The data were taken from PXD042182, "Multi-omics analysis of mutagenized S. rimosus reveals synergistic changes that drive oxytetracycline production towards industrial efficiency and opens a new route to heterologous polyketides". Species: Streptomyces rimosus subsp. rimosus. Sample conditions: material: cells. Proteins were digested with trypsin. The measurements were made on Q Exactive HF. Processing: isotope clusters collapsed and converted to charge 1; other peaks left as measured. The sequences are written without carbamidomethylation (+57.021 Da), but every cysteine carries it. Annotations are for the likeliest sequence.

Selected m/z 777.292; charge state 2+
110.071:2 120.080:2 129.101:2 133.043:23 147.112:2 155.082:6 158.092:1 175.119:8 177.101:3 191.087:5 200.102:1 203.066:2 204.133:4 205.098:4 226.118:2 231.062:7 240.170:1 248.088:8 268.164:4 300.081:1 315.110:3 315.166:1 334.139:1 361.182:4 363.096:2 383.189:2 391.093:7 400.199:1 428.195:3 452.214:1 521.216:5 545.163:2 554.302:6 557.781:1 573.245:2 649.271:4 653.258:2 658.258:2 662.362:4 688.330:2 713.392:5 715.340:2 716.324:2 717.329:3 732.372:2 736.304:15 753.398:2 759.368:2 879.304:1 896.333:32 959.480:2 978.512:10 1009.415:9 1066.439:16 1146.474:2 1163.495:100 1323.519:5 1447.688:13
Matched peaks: C(cam) immonium 133.04 | int(PG) 155.08 | y1-NH3+ 158.09 | y1+ 175.12 | a2+ 203.07 | b2+ 231.06 | int(PGL) 268.16 | int(CPG) 315.11 | y3+ 361.18 | a3+ 363.10 | b3+ 391.09 | int(CPGL) 428.20 | y4+ 521.22 | b5+ 545.16 | y10-H2O++ 573.25 | y5+ 649.27 | y11-H2O++ 653.26 | b6+ 658.26 | y6+ 736.30 | y7-NH3+ 879.30 | y7+ 896.33 | y8+ 1009.42 | y9+ 1066.44 | y10-NH3+ 1146.47 | y10+ 1163.50 | y11+ 1323.52
Peptide call: DDCPGLCSQCGER, confident, 99%
Modified residues: only the fixed ones | Formula: C57H92N20O25S3 | Theoretical neutral mass: 1552.5705 Da | Share of listed intensity explained: 73% | Protein: DUF177 domain-containing protein (SRIMR7_11270, A0ABY3YZK4) | Organism: Streptomyces rimosus